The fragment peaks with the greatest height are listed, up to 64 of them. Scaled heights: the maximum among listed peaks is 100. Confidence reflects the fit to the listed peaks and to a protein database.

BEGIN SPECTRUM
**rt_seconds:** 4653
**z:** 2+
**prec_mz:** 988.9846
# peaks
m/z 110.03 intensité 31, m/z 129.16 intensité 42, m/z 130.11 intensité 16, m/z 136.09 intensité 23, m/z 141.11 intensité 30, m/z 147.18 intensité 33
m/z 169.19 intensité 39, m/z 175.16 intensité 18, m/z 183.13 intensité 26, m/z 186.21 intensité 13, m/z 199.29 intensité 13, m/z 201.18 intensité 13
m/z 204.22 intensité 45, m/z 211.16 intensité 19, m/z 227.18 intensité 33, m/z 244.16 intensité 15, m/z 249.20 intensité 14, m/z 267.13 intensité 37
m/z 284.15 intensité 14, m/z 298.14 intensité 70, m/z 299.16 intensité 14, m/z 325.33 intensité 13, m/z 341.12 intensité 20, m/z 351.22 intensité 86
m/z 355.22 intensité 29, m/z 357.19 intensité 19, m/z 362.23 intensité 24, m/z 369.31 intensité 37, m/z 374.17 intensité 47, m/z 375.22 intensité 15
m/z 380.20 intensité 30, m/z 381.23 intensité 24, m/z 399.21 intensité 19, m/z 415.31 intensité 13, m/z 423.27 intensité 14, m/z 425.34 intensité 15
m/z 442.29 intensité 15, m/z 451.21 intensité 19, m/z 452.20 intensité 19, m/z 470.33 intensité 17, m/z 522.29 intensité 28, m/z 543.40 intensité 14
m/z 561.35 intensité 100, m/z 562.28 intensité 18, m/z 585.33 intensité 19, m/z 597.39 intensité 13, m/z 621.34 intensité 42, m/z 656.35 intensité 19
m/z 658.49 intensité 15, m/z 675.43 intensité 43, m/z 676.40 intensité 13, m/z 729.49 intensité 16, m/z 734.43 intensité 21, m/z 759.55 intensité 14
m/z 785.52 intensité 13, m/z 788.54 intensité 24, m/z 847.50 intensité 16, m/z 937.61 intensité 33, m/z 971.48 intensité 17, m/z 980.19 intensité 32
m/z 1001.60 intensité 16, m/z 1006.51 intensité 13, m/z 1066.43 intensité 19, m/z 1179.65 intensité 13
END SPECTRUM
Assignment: APQ[Deamidated]ATGESLDM[Oxidation]AINPIFGK 0.99
Elemental formula: C86H137N21O30S; Theoretical neutral mass: 1975.9561 Da; Cleavages seen: 11 of 18; Species: Salmonella phage; Measured neutral mass: 1975.955 Da
Peak identities: {"y(1)-H2O": 129.16, "a(2)": 141.11, "y(1)": 147.18, "b(2)": 169.19, "y(2)-H2O": 186.21, "y(2)": 204.22, "b(3)": 298.14, "y(3)": 351.22, "b(4)": 369.31, "a(5)": 442.29, "b(5)": 470.33, "y(5)-H2O": 543.40, "y(5) or y(10)²⁺": 561.35, "b(7)": 656.35, "y(6)": 675.43, "y(6) isotope": 676.40, "y(7)": 788.54, "b(10)": 971.48, "precursor-H2O²⁺": 980.19, "y(9)": 1006.51}

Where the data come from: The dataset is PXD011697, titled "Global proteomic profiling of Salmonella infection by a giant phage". Sample from Salmonella phage SPN3US. The sample: material: cells; medium: M9CA medium with glucose. The enzyme used for digestion was trypsin. Instrument = Orbitrap Fusion Lumos. Fragment m/z values are accurate only to about 0.5.